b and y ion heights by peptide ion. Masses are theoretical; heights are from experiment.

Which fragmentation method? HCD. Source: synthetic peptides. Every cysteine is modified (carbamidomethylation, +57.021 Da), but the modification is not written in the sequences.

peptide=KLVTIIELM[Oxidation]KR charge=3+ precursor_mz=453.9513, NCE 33
mz: 152.111; int: 7; id: y2++
mz: 175.119; int: 640; id: y1+
mz: 225.628; int: 84; id: y3++
mz: 242.186; int: 183; id: b2+
mz: 282.170; int: 396; id: y4++
mz: 303.214; int: 397; id: y2+
mz: 334.739; int: 13; id: b6++
mz: 341.255; int: 238; id: b3+
mz: 346.692; int: 188; id: y5++
mz: 403.234; int: 578; id: y6++
mz: 442.302; int: 392; id: b4+
mz: 450.249; int: 450; id: y3+
mz: 459.776; int: 288; id: y7++
mz: 510.300; int: 483; id: y8++
mz: 555.386; int: 773; id: b5+
mz: 559.834; int: 347; id: y9++
mz: 563.333; int: 680; id: y4+
mz: 616.376; int: 179; id: y10++
mz: 668.471; int: 145; id: b6+
mz: 692.376; int: 999; id: y5+
mz: 797.513; int: 81; id: b7+
mz: 805.460; int: 630; id: y6+
mz: 910.597; int: 10; id: b8+
mz: 918.544; int: 166; id: y7+
mz: 1019.592; int: 195; id: y8+
mz: 1118.660; int: 8; id: y9+

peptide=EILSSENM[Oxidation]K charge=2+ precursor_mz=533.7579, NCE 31
mz: 147.113; int: 350; id: y1+
mz: 243.134; int: 412; id: b2+
mz: 294.148; int: 52; id: y2+
mz: 356.153; int: 98; id: y6++
mz: 408.191; int: 136; id: y3+
mz: 412.695; int: 163; id: y7++
mz: 469.237; int: 94; id: y8++
mz: 537.234; int: 141; id: y4+
mz: 624.266; int: 449; id: y5+
mz: 711.298; int: 999; id: y6+
mz: 824.382; int: 747; id: y7+

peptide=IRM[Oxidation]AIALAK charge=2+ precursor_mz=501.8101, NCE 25
mz: 147.113; int: 901; id: y1+
mz: 218.150; int: 772; id: y2+
mz: 270.192; int: 46; id: b2+
mz: 301.178; int: 28; id: b5++
mz: 331.234; int: 179; id: y3+
mz: 336.697; int: 137; id: b6++
mz: 393.239; int: 160; id: b7++
mz: 402.271; int: 131; id: y4+
mz: 417.228; int: 39; id: b3+
mz: 428.757; int: 89; id: b8++
mz: 515.355; int: 32; id: y5+
mz: 586.392; int: 31; id: y6+
mz: 601.349; int: 131; id: b5+
mz: 672.386; int: 520; id: b6+
mz: 733.428; int: 61; id: y7+
mz: 785.470; int: 779; id: b7+
mz: 856.507; int: 999; id: b8+

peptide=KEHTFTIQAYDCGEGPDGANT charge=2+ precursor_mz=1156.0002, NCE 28
mz: 395.204; int: 263; id: b3+
mz: 574.247; int: 531; id: y6+
mz: 631.268; int: 999; id: y7+
mz: 643.320; int: 164; id: b5+
mz: 744.367; int: 227; id: b6+
mz: 857.452; int: 541; id: b7+
mz: 869.380; int: 258; id: b15++
mz: 975.420; int: 868; id: b17++
mz: 985.510; int: 449; id: b8+
mz: 1003.931; int: 251; id: b18++
mz: 1039.450; int: 845; id: b19++
mz: 1056.547; int: 318; id: b9+
mz: 1096.471; int: 432; id: b20++
mz: 1219.611; int: 346; id: b10+
mz: 1334.638; int: 321; id: b11+

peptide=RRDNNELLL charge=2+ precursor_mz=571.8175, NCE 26
mz: 132.102; int: 40; id: y1+
mz: 245.186; int: 153; id: y2+
mz: 271.643; int: 13; id: b4++
mz: 313.210; int: 66; id: b2+
mz: 328.665; int: 52; id: b5++
mz: 358.270; int: 22; id: y3+
mz: 393.186; int: 524; id: b6++
mz: 428.236; int: 218; id: b3+
mz: 449.728; int: 523; id: b7++
mz: 506.270; int: 999; id: b8++
mz: 542.279; int: 36; id: b4+
mz: 715.398; int: 84; id: y6+
mz: 785.365; int: 18; id: b6+
mz: 898.449; int: 25; id: b7+

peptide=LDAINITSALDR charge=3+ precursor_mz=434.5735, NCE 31
mz: 175.119; int: 644; id: y1+
mz: 229.118; int: 848; id: b2+
mz: 290.146; int: 107; id: y2+
mz: 300.155; int: 616; id: b3+
mz: 403.230; int: 281; id: y3+
mz: 474.267; int: 100; id: y4+
mz: 527.282; int: 260; id: b5+
mz: 561.299; int: 589; id: y5+
mz: 662.347; int: 999; id: y6+
mz: 775.431; int: 318; id: y7+
mz: 889.474; int: 438; id: y8+

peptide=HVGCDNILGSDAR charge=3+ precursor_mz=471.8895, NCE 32
mz: 175.119; int: 96; id: y1+
mz: 227.597; int: 8; id: b4++
mz: 237.135; int: 145; id: b2+
mz: 246.156; int: 662; id: y2+
mz: 285.110; int: 26; id: b5++
mz: 294.156; int: 52; id: b3+
mz: 309.664; int: 15; id: y6++
mz: 342.132; int: 40; id: b6++
mz: 361.183; int: 31; id: y3+
mz: 398.674; int: 59; id: b7++
mz: 448.215; int: 86; id: y4+
mz: 454.187; int: 150; id: b4+
mz: 505.237; int: 999; id: y5+
mz: 569.214; int: 176; id: b5+
mz: 618.321; int: 744; id: y6+
mz: 683.257; int: 731; id: b6+
mz: 731.405; int: 46; id: y7+
mz: 796.341; int: 319; id: b7+

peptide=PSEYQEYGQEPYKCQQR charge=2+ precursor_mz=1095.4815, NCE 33
mz: 175.119; int: 131; id: y1+
mz: 185.092; int: 120; id: b2+
mz: 303.178; int: 61; id: y2+
mz: 314.135; int: 312; id: b3+
mz: 431.236; int: 91; id: y3+
mz: 477.198; int: 195; id: b4+
mz: 591.267; int: 305; id: y4+
mz: 605.257; int: 163; id: b5+
mz: 647.304; int: 33; id: y10++
mz: 719.362; int: 149; id: y5+
mz: 728.836; int: 67; id: y11++
mz: 734.299; int: 178; id: b6+
mz: 793.357; int: 30; id: y12++
mz: 882.425; int: 43; id: y6+
mz: 897.362; int: 68; id: b7+
mz: 938.918; int: 109; id: y14++
mz: 954.384; int: 28; id: b8+
mz: 979.478; int: 999; id: y7+
mz: 1003.439; int: 37; id: y15++
mz: 1046.955; int: 36; id: y16++
mz: 1082.443; int: 33; id: b9+
mz: 1108.520; int: 275; id: y8+
mz: 1211.485; int: 44; id: b10+
mz: 1236.579; int: 120; id: y9+
mz: 1293.600; int: 593; id: y10+
mz: 1456.664; int: 418; id: y11+
mz: 1585.706; int: 232; id: y12+
mz: 1713.765; int: 81; id: y13+
mz: 1876.828; int: 22; id: y14+